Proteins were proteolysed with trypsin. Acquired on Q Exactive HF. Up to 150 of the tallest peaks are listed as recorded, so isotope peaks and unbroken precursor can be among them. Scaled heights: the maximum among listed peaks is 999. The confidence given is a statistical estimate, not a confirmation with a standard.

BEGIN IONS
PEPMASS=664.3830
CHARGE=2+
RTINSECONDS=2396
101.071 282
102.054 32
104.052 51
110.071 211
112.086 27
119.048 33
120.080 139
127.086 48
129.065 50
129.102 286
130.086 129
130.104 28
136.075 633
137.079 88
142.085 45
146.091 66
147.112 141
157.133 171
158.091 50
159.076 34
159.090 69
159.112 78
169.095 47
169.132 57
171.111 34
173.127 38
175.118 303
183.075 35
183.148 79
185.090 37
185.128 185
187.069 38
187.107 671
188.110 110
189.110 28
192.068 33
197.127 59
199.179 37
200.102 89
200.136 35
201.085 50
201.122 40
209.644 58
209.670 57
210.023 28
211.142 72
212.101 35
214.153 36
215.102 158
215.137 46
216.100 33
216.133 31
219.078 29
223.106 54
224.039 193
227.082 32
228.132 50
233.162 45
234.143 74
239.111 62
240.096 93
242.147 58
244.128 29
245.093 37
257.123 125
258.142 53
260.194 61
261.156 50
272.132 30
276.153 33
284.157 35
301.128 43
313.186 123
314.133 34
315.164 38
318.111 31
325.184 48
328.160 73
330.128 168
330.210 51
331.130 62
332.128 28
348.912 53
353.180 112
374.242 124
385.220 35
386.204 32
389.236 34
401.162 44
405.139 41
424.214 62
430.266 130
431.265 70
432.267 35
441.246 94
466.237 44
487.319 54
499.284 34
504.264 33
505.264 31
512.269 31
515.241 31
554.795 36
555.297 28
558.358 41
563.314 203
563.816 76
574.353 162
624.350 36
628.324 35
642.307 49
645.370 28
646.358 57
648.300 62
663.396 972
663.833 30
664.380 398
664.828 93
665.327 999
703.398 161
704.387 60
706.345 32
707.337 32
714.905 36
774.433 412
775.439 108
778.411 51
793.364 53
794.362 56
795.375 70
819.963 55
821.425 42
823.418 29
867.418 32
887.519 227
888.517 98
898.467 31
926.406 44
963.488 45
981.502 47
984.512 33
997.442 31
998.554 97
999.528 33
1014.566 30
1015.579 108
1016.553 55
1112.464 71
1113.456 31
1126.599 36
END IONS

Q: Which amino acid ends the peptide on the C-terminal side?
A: Lysine [K].

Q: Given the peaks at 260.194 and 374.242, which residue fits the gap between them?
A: For a gap of 114.048, the match is asparagine (N), with residue mass 114.043.

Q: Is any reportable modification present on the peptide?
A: None to report.

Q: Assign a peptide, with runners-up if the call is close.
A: LAQQLAESLNIK, probability 99%

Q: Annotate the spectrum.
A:
imm(Q) 101.071
imm(E) 102.054
y1-H2O 129.102
y1-NH3 130.086
y1-H2O iso1 130.104
y1 147.112
a2 157.133
b2 185.128
y2 260.194
b3 313.186
SLN internal 315.164
AQQ internal 328.160
y3 374.242
b4-NH3 424.214
b4 441.246
y4 487.319
y9-H2O++ 499.284
y10-H2O++ 563.314
y10-H2O++ iso1 563.816
y5 574.353
prec++ 664.380
y6 703.398
y7 774.433
y7 iso1 775.439
b8-H2O 823.418
y8 887.519
y8 iso1 888.517
y9-NH3 998.554
y9 1015.579
y10-NH3 1126.599
Probable second peptide in the scan: DVDAMSMADIEK (2+), giving b2 215.102, y2 276.153, b3 330.128, y3 389.236, y4 504.264, y6 706.345